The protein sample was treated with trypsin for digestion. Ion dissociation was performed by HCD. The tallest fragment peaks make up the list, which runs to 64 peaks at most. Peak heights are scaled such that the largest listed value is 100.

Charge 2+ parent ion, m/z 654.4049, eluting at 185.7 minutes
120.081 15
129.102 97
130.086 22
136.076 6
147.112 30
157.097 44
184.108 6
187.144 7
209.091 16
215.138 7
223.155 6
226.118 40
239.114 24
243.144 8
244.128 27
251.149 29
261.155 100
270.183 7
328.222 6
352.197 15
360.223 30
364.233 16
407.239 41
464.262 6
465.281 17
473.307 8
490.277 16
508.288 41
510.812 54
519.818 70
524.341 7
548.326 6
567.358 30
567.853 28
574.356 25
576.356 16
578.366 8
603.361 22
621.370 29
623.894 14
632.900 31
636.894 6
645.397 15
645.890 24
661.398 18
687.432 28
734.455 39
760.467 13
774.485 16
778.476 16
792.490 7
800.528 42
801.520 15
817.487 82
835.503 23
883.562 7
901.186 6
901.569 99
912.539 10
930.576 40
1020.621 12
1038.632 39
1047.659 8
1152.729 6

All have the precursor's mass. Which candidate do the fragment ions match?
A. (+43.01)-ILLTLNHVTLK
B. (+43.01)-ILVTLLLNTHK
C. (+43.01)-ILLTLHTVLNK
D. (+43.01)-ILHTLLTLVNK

It is D, (+43.01)-ILHTLLTLVNK. The b and y ions that match come to 6 for A, 6 for B, 13 for C and 19 for D.

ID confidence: 99%
Fragment ions: 147.112 y_1, 261.155 y_2, 360.223 y_3, 473.307 y_4, 574.356 y_5, 687.432 y_6, 800.528 y_7, 901.569 y_8, 1038.632 y_9, 519.818 y_9²⁺, 576.356 y_10²⁺, 157.097 b_1, 270.183 b_2, 407.239 b_3, 508.288 b_4, 621.370 b_5, 734.455 b_6, 835.503 b_7, 1047.659 b_9, 130.086 y_1-NH3, 243.144 y_2-H2O, 244.128 y_2-NH3, 883.562 y_8-H2O, 1020.621 y_9-H2O, 510.812 y_9-H2O²⁺, 567.358 y_10-H2O²⁺, 567.853 y_10-NH3²⁺, 490.277 b_4-H2O, 603.361 b_5-H2O, 817.487 b_7-H2O, 930.576 b_8-H2O, 129.102 a_1, 645.397 precursor-H2O²⁺, 645.890 precursor-NH3²⁺, 187.144 int(TL-CO), 215.138 int(TL), 223.155 int(LH-CO), 239.114 int(HT), 251.149 int(LH), 328.222 int(TLL), 352.197 int(LHT), 465.281 int(LHTL)